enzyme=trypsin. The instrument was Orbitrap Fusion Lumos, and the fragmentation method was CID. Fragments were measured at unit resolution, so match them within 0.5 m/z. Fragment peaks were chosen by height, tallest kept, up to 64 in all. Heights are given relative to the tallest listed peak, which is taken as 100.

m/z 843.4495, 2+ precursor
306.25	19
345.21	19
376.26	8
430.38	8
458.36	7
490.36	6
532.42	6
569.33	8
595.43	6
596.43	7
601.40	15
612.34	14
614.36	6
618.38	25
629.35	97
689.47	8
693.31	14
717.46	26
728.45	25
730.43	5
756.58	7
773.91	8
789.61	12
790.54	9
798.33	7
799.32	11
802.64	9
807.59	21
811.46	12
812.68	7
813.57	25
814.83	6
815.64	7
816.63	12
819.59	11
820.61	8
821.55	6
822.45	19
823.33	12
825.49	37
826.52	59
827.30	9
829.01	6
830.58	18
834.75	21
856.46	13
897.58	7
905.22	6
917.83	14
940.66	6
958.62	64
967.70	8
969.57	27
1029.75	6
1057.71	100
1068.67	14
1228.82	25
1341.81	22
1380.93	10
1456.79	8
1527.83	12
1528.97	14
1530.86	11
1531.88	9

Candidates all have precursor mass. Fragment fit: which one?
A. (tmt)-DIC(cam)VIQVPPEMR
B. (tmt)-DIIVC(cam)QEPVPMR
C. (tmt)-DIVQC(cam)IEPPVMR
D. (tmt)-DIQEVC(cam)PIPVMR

Answer: A

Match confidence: secure
Identified fragments: 306.25 = y_2, 532.42 = y_4, 629.35 = y_5, 728.45 = y_6, 856.46 = y_7, 969.57 = y_8, 1068.67 = y_9, 1228.82 = y_10, 1341.81 = y_11, 345.21 = b_1, 458.36 = b_2, 618.38 = b_3, 717.46 = b_4, 830.58 = b_5, 958.62 = b_6, 1057.71 = b_7, 1380.93 = b_10, 612.34 = y_5-NH3, 601.40 = b_3-NH3, 940.66 = b_6-H2O, 430.38 = a_2, 689.47 = a_4, 802.64 = a_5, 1029.75 = a_7, 834.75 = p-H2O++